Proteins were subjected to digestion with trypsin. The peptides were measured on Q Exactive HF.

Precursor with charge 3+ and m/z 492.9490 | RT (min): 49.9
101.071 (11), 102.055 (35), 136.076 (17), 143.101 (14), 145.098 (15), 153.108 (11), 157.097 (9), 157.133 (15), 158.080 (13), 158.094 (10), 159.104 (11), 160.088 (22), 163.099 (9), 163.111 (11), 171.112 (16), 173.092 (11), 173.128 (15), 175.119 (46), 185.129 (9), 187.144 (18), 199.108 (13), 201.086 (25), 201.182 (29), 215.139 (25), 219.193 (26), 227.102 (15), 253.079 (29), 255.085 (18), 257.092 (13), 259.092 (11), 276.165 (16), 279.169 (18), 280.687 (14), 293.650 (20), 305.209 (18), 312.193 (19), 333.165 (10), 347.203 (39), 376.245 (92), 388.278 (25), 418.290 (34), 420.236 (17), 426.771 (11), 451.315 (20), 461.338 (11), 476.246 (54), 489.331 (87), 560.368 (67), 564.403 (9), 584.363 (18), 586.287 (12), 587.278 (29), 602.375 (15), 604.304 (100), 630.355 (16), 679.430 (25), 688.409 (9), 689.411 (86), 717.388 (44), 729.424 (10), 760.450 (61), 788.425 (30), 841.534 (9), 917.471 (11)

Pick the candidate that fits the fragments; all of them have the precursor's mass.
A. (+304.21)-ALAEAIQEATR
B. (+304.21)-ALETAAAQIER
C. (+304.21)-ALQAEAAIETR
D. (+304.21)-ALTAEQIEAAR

A

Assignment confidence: 99%
Assigned peaks: y1 175.119; y2 276.165; y3 347.203; y4 476.246; y5 604.304; y6 717.388; y7 788.425; y8 917.471; b1 376.245; b2 489.331; b3 560.368; b4 689.411; b5 760.450; y1-NH3 158.094; y5-H2O 586.287; y5-NH3 587.278; y5-H2O²⁺ 293.650; a2 461.338; int AT-CO 145.098; int LA-CO 157.133; int AT 173.092; int LA 185.129; int AE 201.086; immonium Q 101.071; immonium E 102.055; cleaved tag 305.209